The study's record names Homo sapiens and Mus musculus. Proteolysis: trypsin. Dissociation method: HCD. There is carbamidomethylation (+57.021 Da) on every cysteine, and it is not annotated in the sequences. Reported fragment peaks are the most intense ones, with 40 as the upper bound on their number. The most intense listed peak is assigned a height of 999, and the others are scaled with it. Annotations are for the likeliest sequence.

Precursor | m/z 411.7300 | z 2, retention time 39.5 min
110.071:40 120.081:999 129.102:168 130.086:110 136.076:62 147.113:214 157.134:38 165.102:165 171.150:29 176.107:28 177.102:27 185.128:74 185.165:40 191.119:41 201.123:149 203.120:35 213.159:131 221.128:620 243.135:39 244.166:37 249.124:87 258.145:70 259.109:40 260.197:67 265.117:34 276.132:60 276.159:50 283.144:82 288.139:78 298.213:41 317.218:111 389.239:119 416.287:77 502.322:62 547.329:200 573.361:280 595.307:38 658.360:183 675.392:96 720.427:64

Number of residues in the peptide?
7 residues long.

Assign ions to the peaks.
Imm-F (120.081), y1-H2O (129.102), y1-NH3 (130.086), y1 (147.113), b2-NH3 (259.109), y2 (260.197), b2 (276.132), int(MVG) (288.139), y3 (317.218), y4 (416.287), y5 (547.329), y6-NH3 (658.360), y6 (675.392)

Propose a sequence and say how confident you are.
FQMVGLK, 0.99

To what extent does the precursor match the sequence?
The error is -1.8 ppm, given a calculated m/z of 411.7307.

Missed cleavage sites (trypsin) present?
None were missed.

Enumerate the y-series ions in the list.
y1, y2, y3, y4, y5 and y6.

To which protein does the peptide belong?
Parvalbumin alpha (PVALB, P20472, Homo sapiens), residues 31 to 37 (shared; other genes: 1).